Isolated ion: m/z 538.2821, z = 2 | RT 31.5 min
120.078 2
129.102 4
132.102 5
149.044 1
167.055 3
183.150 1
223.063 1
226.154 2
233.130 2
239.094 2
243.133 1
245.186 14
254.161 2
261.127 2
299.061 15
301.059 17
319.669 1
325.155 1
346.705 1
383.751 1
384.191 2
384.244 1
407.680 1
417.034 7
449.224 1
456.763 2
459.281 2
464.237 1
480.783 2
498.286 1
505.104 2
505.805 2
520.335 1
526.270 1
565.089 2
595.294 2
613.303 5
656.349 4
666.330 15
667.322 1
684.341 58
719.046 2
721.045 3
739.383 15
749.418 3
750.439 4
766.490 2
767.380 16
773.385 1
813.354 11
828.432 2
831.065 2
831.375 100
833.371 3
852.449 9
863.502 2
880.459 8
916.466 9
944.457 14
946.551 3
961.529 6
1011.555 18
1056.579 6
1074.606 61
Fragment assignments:
  132.102 y1 +L
  245.186 y2 +L
  254.161 b2 +RP
  526.270 b5 +NGT
  613.303 b6 +S
  684.341 b7 +A
  831.375 b8 +M(+15.99)
  944.457 b9 +L
  595.294 b6-H2O
  666.330 b7-H2O
  767.380 b8-CH4SO
  407.680 b8-NH3(2+)
  880.459 b9-CH4SO
  656.349 a7
  916.466 a9
  233.130 int. M(+15.99)L-CO
  261.127 int. M(+15.99)L
Candidates:
1. RPNGTSAM(+15.99)LL [0.99]
Chemical formula: C44H78N14O15S | Error: +0.4 ppm | Intensity explained: 53% | Bond coverage: 6 of 9 | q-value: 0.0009 | From protein: Mediator of RNA polymerase II transcription subunit 27 (MED27, Q6P2C8) | Neutral mass: 1074.550 Da

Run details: Origin (species): Homo sapiens. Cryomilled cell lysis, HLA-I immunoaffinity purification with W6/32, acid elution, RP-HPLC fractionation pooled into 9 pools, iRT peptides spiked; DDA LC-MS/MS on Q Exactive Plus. Sample conditions: strain: C1R.B*07:02; material: B-lymphoblastoid cells; genotype: transfected with HLA-B*07:02; treatment: uninfected; extract: HLA class I peptides immunopurified with W6/32 antibody; fraction: pool 8. Proteolytic digestion was not part of the sample preparation.